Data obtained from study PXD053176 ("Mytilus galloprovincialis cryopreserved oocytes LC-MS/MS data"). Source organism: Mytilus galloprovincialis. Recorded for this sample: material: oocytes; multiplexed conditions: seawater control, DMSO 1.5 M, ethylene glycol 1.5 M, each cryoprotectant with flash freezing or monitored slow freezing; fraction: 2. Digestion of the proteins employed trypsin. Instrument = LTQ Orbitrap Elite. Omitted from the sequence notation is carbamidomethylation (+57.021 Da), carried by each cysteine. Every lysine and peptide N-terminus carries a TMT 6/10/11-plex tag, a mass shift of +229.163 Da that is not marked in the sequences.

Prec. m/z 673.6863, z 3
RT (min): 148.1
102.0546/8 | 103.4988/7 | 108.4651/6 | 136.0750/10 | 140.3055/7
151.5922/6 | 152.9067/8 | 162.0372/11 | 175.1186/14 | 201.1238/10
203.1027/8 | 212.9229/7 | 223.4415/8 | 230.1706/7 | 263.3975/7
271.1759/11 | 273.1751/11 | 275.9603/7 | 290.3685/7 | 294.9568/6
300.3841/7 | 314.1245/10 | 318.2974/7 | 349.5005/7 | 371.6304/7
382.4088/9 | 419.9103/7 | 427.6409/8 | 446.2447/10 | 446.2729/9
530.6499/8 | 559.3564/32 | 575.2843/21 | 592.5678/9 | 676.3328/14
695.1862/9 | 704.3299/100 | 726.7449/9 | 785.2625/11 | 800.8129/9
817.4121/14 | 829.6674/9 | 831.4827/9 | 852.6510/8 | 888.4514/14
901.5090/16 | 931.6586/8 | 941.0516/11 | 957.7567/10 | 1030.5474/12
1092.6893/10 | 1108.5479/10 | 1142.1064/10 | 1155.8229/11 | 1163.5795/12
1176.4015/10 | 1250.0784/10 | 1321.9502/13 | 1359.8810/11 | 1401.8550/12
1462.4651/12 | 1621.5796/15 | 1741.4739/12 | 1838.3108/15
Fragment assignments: 175.1186 y1 +R, 446.2729 y4 +ASL, 559.3564 y5 +L, 901.5090 y9, 1030.5474 y10 +E, 446.2447 b2 +SE, 575.2843 b3 +E, 704.3299 b4 +E, 817.4121 b5 +I, 888.4514 b6 +A, 271.1759 y2-NH3, 676.3328 a4, 102.0546 immonium E, 230.1706 cleaved tag
What it could be:
1. SEEEIATEAGVDLASLR (99%)
Error: +0.0 ppm | Explained intensity: 38% | Backbone bonds with an ion: 10 of 16 | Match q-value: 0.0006 | Precursor neutral mass: 2018.037 Da | Order taken from the database: S1-E2, A9-D12, A14-L16